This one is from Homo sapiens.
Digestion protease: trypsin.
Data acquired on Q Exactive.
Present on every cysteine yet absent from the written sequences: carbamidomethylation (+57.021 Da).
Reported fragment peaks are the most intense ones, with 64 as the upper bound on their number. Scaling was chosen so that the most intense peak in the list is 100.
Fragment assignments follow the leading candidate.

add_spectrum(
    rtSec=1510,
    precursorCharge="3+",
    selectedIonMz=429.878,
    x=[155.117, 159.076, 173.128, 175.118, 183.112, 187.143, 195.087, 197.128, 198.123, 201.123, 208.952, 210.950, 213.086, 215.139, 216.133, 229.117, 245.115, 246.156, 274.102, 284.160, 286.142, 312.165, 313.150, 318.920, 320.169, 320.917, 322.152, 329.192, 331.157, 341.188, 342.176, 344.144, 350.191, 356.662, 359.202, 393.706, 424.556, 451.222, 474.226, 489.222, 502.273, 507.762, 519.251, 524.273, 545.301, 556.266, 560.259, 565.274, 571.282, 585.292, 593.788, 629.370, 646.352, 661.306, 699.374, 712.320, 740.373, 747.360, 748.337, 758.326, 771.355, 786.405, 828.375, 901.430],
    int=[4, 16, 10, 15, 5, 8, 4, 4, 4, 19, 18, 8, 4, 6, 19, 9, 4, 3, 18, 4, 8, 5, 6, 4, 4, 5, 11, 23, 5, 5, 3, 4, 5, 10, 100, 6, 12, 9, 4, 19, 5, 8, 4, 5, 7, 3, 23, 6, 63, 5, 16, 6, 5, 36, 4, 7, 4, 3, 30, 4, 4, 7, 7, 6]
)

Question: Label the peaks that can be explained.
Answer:
ion	m/z
y1 +R	175.118
y3 +PS	359.202
y4 +D	474.226
y5 +P	571.282
y5 2+	286.142
y6 +K	699.374
y6 2+	350.191
y7 +S	786.405
y7 2+	393.706
y8 +D	901.430
y8 2+	451.222
y9 2+ +L	507.762
y10 2+ +D	565.274
y11 2+ +G	593.788
b2 +TG	159.076
b3 +D	274.102
y3-H2O	341.188
y3-NH3	342.176
y10-H2O 2+	556.266
internal SK-H2O	198.123
internal DL-CO	201.123
internal PD	213.086
internal SK	216.133
internal DL	229.117
internal DSK-H2O	313.150
internal DSK	331.157
internal DLD	344.144

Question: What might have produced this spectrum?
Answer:
* TGDLDSKPDPSR (prob. 99%)

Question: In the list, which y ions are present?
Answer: y1, y3, y4, y5, y6, y7, y8, y9, y10 and y11.

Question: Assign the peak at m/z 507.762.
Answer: You are looking at y9 2+ at m/z 507.762, which corresponds to the last 9 residues (LDSKPDPSR), charge 2+.

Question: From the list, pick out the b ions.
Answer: b2 and b3.